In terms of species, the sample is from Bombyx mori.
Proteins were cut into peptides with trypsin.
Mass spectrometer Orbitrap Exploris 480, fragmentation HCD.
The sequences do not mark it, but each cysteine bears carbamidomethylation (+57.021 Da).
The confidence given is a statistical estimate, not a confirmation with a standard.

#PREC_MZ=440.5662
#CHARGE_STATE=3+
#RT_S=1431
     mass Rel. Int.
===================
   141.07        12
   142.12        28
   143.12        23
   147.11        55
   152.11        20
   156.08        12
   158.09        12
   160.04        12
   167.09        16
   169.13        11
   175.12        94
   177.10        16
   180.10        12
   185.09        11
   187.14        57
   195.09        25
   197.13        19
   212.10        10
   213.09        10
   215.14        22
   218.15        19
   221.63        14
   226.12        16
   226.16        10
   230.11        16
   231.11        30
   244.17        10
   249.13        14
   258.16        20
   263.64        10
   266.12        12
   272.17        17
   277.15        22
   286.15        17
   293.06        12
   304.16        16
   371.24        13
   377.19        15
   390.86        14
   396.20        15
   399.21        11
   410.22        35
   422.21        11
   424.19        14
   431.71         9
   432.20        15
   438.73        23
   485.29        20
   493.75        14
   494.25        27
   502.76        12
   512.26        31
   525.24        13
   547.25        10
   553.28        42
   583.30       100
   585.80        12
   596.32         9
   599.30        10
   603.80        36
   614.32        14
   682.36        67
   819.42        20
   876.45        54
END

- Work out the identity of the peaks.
  175.12 (y1), 304.16 (y2), 512.26 (y4), 583.30 (y5), 682.36 (y6), 819.42 (y7), 410.22 (y7(2+)), 876.45 (y8), 438.73 (y8(2+)), 502.76 (y9(2+)), 553.28 (y10(2+)), 603.80 (y11(2+)), 215.14 (b2), 158.09 (y1-NH3), 286.15 (y2-H2O), 424.19 (y3-NH3), 494.25 (y4-H2O), 493.75 (y9-H2O(2+)), 197.13 (b2-H2O), 396.20 (b8-NH3(2+)), 187.14 (a2), 167.09 (int. GH-CO), 195.09 (int. GH), 212.10 (int. TQ-H2O), 230.11 (int. TQ)

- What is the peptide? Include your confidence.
  LTTQGHVAAHER (99%)

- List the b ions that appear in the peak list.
  b2.

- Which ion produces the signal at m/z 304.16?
  m/z 304.16 is assigned as y2, that is, the last 2 residues (ER), charge 1+.

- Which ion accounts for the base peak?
  The peak at m/z 583.30 belongs to y5, i.e. the last 5 residues (AAHER), charge 1+.

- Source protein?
  Nesprin-1 (A0A8R2LZE5), residues 2962 to 2973 (shared; other genes: 8).